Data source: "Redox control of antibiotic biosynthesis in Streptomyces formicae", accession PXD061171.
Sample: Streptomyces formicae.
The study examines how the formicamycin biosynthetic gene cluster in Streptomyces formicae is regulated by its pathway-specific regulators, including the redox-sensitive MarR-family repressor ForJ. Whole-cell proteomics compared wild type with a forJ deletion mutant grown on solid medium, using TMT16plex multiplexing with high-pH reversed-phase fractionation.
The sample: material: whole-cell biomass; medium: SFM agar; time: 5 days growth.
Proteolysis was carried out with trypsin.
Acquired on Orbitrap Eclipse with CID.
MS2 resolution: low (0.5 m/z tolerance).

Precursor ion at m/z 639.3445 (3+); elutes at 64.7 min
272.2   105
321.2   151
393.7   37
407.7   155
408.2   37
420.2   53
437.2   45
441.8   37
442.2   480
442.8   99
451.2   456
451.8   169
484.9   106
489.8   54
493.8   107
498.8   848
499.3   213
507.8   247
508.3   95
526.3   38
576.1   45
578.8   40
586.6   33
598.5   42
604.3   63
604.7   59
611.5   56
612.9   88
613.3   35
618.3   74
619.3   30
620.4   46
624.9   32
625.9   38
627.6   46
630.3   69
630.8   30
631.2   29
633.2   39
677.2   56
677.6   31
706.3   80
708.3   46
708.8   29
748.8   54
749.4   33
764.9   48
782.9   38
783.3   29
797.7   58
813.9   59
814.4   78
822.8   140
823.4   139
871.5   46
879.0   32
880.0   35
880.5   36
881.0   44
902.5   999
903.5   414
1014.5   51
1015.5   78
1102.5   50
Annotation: y2 +PR 272.2 | y6 706.3 | y8 +PV 902.5 | y8(2+) 451.8 | y9 +I 1015.5 | y10 +S 1102.5 | b1 +(+304.21)-D 420.2 | b5 814.4 | b5(2+) 407.7 | b6(2+) +S 451.2 | b7 +I 1014.5 | b7(2+) 507.8 | b13(2+) 822.8 | b14(2+) +P 871.5 | b7-H2O(2+) 498.8 | y8 isotope 903.5
Rank 1: (+304.21)-DVTGHSIPVSFAEPR
P(correct): 0.99
Modifications: a TMTpro tag on the N-terminus
Formula: C79[13C]7H135N21[15N]2O26
Error: -0.4 ppm
Explained intensity: 56%
Backbone bonds with an ion: 7 of 14
From protein: UDP-glucose 4-epimerase (KY5_0697c, A0A291Q2J6)
Location: 263-277
Taxon: Streptomyces formicae
Observed mass: 1915.012 Da
Residues whose order the peaks leave open: V2-H5, P8-V9, S10-E13